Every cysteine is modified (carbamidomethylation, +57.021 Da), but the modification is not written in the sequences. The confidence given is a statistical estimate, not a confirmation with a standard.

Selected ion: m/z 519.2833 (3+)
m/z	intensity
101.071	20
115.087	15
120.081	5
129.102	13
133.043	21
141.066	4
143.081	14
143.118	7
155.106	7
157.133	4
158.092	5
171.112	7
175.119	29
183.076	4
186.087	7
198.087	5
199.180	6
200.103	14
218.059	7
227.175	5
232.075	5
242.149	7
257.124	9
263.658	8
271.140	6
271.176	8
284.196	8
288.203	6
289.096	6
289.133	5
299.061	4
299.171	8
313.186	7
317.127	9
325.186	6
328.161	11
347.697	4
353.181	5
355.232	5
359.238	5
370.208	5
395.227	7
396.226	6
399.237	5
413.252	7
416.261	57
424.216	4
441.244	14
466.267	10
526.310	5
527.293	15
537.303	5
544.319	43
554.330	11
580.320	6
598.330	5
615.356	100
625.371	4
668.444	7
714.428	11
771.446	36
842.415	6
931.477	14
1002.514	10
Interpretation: AAQGLLACGVAQGALR (confident, 99%)
Modifications: only the fixed ones
Molecular formula: C65H114N22O20S
Explained intensity: 83%
Bonds covered: 14 of 15
Source protein: Peptidoglycan recognition protein 1 (PGLYRP1, O75594)
Protein positions: 147-162
Organism: Homo sapiens
Stretches of unproven order: none
Identified fragments: 101.071 Q immonium; 115.087 a2; 133.043 C(cam) immonium; 143.081 b2; 143.118 internal GL-CO; 158.092 y1-NH3; 171.112 internal GL; 175.119 y1; 186.087 internal QG; 199.180 internal LL-CO; 200.103 internal AQ; 218.059 internal CG; 227.175 internal LL; 232.075 internal AC; 242.149 internal GAL; 257.124 internal AQG; 271.140 b3; 271.176 y2-NH3; 284.196 internal GLL; 288.203 y2; 289.096 internal ACG; 299.171 internal QGL; 317.127 internal CGV; 328.161 b4; 355.232 internal GLLA; 359.238 y3; 370.208 internal AQGL; 399.237 y4-NH3; 413.252 a5; 416.261 y4; 424.216 b5-NH3; 441.244 b5; 527.293 y5-NH3; 537.303 b6-NH3; 544.319 y5; 554.330 b6; 598.330 y6-NH3; 615.356 y6; 625.371 b7; 714.428 y7; 771.446 y8; 842.415 b9; 931.477 y9; 1002.514 y10

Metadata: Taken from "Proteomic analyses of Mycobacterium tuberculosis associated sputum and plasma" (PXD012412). Species listed for the study: Mycobacterium tuberculosis and Homo sapiens. Proteomic survey of sputum and blood plasma from people with active tuberculosis, latent tuberculosis and healthy individuals, aiming to find biomarkers that distinguish infection outcomes. The sample: extract: FASP tryptic digest. The digesting enzyme was trypsin. Mass spectrometer: Q Exactive. Fragmentation method: HCD.